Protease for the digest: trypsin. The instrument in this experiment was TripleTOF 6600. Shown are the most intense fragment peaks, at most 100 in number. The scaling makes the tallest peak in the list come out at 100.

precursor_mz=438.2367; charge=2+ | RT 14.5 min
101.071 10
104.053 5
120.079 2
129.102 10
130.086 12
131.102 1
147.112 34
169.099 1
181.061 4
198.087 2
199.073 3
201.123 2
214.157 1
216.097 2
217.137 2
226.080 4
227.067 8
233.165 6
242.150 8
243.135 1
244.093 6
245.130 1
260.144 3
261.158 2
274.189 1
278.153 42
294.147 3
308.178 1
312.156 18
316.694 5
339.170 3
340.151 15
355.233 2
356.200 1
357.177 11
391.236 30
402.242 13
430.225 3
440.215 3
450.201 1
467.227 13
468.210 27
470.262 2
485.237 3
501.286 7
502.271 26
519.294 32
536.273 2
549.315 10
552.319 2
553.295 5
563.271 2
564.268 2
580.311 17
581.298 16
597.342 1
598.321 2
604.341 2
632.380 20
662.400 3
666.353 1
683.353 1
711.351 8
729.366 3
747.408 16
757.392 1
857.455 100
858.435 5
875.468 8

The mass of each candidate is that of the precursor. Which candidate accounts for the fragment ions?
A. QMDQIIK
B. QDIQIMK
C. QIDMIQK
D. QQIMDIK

It's B: QDIQIMK. Matched b and y fragment ions: 3 for A, 12 for B, 6 for C and 3 for D.

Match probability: 0.99
Labelled peaks:
  147.112 y1
  278.153 y2
  391.236 y3
  519.294 y4
  632.380 y5
  316.694 y5 2+
  747.408 y6
  244.093 b2
  357.177 b3
  485.237 b4
  598.321 b5
  729.366 b6
  129.102 y1-H2O
  130.086 y1-NH3
  260.144 y2-H2O
  501.286 y4-H2O
  502.271 y4-NH3
  308.178 y5-NH3 2+
  226.080 b2-H2O
  227.067 b2-NH3
  339.170 b3-H2O
  340.151 b3-NH3
  467.227 b4-H2O
  468.210 b4-NH3
  580.311 b5-H2O
  581.298 b5-NH3
  711.351 b6-H2O
  101.071 a1
  216.097 a2
  875.468 prec
  214.157 internal IQ-CO
  217.137 internal IM-CO
  242.150 internal IQ
  245.130 internal IM
  355.233 internal IQI
  470.262 internal DIQI
  104.053 immonium M